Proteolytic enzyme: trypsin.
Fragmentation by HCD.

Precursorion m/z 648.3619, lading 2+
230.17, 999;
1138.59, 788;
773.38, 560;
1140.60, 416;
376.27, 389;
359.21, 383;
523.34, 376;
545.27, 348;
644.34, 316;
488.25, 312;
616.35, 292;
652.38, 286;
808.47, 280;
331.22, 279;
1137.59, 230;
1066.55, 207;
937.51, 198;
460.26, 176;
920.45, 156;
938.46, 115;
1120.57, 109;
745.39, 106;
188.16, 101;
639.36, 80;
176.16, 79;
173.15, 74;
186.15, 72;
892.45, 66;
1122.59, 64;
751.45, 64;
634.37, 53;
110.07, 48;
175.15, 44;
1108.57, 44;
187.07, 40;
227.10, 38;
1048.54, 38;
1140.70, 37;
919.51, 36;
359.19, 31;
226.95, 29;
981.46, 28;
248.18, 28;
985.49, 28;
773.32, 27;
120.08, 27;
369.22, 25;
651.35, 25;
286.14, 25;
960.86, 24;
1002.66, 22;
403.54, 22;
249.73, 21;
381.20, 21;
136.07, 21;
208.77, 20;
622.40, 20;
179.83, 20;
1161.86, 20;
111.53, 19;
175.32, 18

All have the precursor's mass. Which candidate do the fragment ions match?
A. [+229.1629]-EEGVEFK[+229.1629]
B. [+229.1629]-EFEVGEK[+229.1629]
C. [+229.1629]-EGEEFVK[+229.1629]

A, i.e. [+229.1629]-EEGVEFK[+229.1629]. In terms of matched b and y ions, the counts are 12 for A, 4 for B and 6 for C.

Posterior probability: 99%
Peak assignments:
376.27	y(1)
523.34	y(2)
652.38	y(3)
751.45	y(4)
808.47	y(5)
937.51	y(6)
359.21	b(1)
488.25	b(2)
545.27	b(3)
644.34	b(4)
773.38	b(5)
920.45	b(6)
634.37	y(3)-H2O
919.51	y(6)-H2O
331.22	a(1)
460.26	a(2)
616.35	a(4)
745.39	a(5)
892.45	a(6)
639.36	precursor-H2O 2+
187.07	internal EG
286.14	internal EGV
120.08	F immonium
230.17	cleaved tag